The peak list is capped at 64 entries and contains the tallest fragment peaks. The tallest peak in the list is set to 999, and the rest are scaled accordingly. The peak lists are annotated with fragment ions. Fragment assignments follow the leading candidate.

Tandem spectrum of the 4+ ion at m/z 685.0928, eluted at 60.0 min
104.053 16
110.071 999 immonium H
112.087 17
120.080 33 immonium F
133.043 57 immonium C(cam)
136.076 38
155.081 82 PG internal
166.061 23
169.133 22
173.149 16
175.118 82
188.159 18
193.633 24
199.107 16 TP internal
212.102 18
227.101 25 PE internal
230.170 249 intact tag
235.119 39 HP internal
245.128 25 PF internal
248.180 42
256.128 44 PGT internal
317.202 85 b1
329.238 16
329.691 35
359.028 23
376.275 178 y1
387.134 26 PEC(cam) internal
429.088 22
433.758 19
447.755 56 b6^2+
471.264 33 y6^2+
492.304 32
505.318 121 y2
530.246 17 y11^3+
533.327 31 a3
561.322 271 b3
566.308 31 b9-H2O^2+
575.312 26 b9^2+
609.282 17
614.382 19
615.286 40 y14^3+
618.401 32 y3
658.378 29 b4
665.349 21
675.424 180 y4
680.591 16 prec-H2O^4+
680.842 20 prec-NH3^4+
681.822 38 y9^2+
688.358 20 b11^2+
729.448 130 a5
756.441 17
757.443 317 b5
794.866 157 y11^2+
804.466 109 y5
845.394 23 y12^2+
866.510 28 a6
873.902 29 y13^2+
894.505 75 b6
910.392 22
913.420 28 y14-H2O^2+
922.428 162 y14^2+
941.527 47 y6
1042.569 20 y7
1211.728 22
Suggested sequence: (tmt)-SPFPVHPGTPEC(cam)C(cam)THEGLEK(tmt)
P(correct): 99%
Close rivals: none
Formula: C114[13C]8H187N29[15N]2O36S2
Precursor error: +0.6 ppm
Explained intensity: 87%
Measured neutral mass: 2736.342 Da
Residues whose order the peaks leave open: P2-F3, P10-E11

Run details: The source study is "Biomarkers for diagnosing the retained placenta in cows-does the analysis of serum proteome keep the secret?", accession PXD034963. The origin of the sample is Bos taurus. Conditions of this sample: material: serum; time: 12-24 h after calving; mixed groups: retained placenta and physiologic puerperium samples plus pooled internal standard. The proteins underwent trypsin digestion. The measurements were made on Q Exactive.